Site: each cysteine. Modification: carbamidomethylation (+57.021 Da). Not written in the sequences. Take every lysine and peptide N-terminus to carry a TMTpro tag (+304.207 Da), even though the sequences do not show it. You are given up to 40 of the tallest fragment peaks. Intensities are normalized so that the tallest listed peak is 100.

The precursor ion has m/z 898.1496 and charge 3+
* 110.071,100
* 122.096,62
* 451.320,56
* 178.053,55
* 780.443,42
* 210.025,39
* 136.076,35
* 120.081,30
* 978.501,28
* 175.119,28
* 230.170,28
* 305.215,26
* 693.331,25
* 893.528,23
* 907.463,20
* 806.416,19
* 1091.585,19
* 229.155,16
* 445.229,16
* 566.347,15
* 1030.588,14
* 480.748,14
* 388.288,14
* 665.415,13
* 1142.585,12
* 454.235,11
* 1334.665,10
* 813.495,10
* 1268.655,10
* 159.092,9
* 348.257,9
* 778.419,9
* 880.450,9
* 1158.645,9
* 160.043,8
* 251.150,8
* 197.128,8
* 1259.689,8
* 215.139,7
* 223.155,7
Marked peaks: 451.320: y1, 566.347: y2, 665.415: y3, 780.443: y4, 893.528: y5, 1030.588: y6, 1158.645: y8, 1259.689: y9, 693.331: b4, 806.416: b5, 907.463: b6, 978.501: b7, 1091.585: b8, 1334.665: b10, 778.419: a5, 197.128: internal-IT-H2O, 215.139: internal-IT, 223.155: internal-HI-CO, 251.150: internal-HI, 110.071: H immonium, 305.215: intact tag
Call: GGCNITAIQDVTGAHIDVDK (confidence 99%)
Elemental formula: C102[13C]14H192N28[15N]4O38S | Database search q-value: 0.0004 | Protein match: Ankyrin repeat and KH domain containing 1 (Ankhd1, E9PUR0) | Measured neutral mass: 2691.427 Da

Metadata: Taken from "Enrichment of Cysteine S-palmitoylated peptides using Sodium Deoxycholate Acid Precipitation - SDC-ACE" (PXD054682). The study's record names Acyrthosiphon pisum and Mus musculus. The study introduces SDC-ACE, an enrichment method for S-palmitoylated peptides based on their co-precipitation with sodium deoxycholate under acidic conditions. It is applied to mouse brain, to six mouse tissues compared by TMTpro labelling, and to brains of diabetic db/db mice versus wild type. Sample conditions: material: tissue membrane protein fraction (pooled TMT mix of six tissues); tmt channels: kidney, heart, brain, liver, brown adipose tissue, white adipose tissue (2 replicates each), tissue mixture; extract: SDC-ACE enriched de-palmitoylated peptides; method: TMTpro labelling, high pH RP fractionation, Orbitrap Exploris 480, HCD; fraction: high pH fraction 04. Enzyme used for proteolysis: trypsin. The experiment used HCD for fragmentation.